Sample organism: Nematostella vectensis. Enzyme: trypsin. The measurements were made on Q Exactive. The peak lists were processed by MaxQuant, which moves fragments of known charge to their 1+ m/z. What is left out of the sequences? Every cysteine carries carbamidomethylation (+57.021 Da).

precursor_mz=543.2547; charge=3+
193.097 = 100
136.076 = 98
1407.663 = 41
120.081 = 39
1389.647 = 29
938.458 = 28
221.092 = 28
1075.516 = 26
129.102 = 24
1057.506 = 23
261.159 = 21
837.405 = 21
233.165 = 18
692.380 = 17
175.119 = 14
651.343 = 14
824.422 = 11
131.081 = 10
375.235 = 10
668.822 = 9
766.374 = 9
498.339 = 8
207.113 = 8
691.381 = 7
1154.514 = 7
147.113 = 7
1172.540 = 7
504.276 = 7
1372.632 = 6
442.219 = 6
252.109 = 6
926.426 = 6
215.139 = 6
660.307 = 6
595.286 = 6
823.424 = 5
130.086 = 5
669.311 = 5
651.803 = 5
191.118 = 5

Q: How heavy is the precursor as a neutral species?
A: The expression (m/z − 1.00728) × 3 evaluates to 1626.742 Da.

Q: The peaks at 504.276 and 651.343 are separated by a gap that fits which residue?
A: The match is phenylalanine (F): gap 147.067, residue mass 147.068.

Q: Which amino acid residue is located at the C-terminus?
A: That is arginine (R).

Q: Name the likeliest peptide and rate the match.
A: GYAFNHTADFETVR [very high, 99%]

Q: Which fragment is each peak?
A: imm. F = 120.081, imm. Y = 136.076, y1 = 175.119, a2 = 193.097, b2 = 221.092, NH internal = 252.109, y3 = 375.235, y4 = 504.276, y10++ = 595.286, y5 = 651.343, y11-NH3++ = 660.307, y11++ = 668.822, y6 = 766.374, y7 = 837.405, y8 = 938.458, y9-H2O = 1057.506, y9 = 1075.516, y10-NH3 = 1172.540, y12-H2O = 1389.647, y12 = 1407.663

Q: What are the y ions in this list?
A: y1, y3, y4, y5, y6, y7, y8, y9, y10, y11 and y12.